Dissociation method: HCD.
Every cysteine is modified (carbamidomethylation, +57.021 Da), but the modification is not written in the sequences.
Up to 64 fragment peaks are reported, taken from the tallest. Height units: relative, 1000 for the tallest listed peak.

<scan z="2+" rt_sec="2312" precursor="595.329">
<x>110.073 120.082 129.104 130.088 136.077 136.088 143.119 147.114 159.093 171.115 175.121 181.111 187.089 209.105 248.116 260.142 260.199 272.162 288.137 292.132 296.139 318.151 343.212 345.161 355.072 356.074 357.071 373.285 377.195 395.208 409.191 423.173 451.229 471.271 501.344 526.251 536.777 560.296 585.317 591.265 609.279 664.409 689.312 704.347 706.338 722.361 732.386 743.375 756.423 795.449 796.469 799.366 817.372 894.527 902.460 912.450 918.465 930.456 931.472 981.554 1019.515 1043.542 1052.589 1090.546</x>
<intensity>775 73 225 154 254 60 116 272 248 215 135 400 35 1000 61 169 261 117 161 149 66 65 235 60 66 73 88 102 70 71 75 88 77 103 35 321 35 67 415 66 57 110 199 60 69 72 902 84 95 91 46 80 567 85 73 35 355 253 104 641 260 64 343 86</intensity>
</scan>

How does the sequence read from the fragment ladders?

The precursor m/z of 595.329 at charge 2+ translates to a neutral mass of 1188.643 Da.

The y ions, taken from the C-terminus, build up from water plus a proton (19.018):
y1 147.114: +128.096 = K
y2 260.199: +113.085 = L/I
y3 373.285: +113.086 = L/I
y4 501.344: +128.059 = Q
y5 664.409: +163.065 = Y
y6 795.449: +131.040 = M
y7 894.527: +99.078 = V
y8 981.554: +87.027 = S
y9 1052.589: +71.035 = A
What remains between the final y ion and the whole peptide (MH+)? 137.06 = H

Start at 1.007 (a proton) and follow the b series from the N-terminus:
b2 209.105: +208.098 = a mass that would fit A + H
b3 296.139: +87.034 = S
b4 395.208: +99.069 = V
b5 526.251: +131.043 = M
b6 689.312: +163.061 = Y
b7 817.372: +128.060 = Q
b8 930.456: +113.084 = L/I
b9 1043.542: +113.086 = L/I
What remains between the final b ion and the whole peptide (MH+, less water)? 128.10 = K

The peptide assignment is HASVMYQILK, for which the calculated mass is 1188.633 Da. The mass differences alone cannot distinguish L from I.

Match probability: 0.99
Assignments: immonium H at 110.073 | y(1)-H2O at 129.104 | y(1)-NH3 at 130.088 | immonium Y at 136.077 | y(1) at 147.114 | a(2) at 181.111 | b(2) at 209.105 | y(2) at 260.199 | int YQ at 292.132 | b(3) at 296.139 | int SVM at 318.151 | b(6)(2+) at 345.161 | y(3) at 373.285 | b(4)-H2O at 377.195 | b(4) at 395.208 | b(7)(2+) at 409.191 | int MYQ at 423.173 | y(4) at 501.344 | b(5) at 526.251 | y(5) at 664.409 | b(6) at 689.312 | y(6) at 795.449 | b(7)-H2O at 799.366 | b(7) at 817.372 | y(7) at 894.527 | a(8) at 902.460 | b(8)-H2O at 912.450 | b(8) at 930.456 | y(8) at 981.554 | b(9) at 1043.542 | y(9) at 1052.589